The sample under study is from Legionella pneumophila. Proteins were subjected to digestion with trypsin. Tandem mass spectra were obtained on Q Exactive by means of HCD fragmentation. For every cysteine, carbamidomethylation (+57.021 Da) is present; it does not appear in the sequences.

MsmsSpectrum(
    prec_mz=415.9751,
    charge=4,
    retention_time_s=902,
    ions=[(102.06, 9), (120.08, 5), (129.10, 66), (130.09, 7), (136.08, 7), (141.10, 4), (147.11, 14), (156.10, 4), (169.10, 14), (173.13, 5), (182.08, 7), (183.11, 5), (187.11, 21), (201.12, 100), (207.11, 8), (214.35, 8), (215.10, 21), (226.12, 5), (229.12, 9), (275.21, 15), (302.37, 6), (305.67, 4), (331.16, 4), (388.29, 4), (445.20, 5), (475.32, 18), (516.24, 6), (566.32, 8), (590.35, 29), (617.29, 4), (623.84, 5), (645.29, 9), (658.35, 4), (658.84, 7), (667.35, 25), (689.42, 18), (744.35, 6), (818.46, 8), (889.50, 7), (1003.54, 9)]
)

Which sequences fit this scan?
VDISDKNAEVDSIKK
Assignment confidence: 99%

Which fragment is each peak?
{"201.12": "int(IS)", "129.10": "y1-H2O+", "590.35": "y5+", "667.35": "y12++", "215.10": "b2+", "187.11": "a2+", "689.42": "y6+", "475.32": "y4+", "275.21": "y2+", "147.11": "y1+", "229.12": "int(DI)", "1003.54": "y9+", "102.06": "Imm-E", "566.32": "y10++", "818.46": "y7+", "889.50": "y8+", "130.09": "y1-NH3+", "658.84": "y12-NH3++", "173.13": "int(IS-CO)", "623.84": "y11++", "445.20": "int(SDKN)", "183.11": "int(IS-H2O)", "388.29": "y3+", "331.16": "int(SDK)"}

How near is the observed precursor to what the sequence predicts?
The m/z should be 415.9743 in theory, so the error is +2.0 ppm.

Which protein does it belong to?
Thiol:disulfide interchange protein DsbD (dsbD_2, A0A378K5L8), residues 390 to 404 (not unique: other genes encoding it, 1).

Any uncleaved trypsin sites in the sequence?
The number of missed sites is 2: after K6 and K14.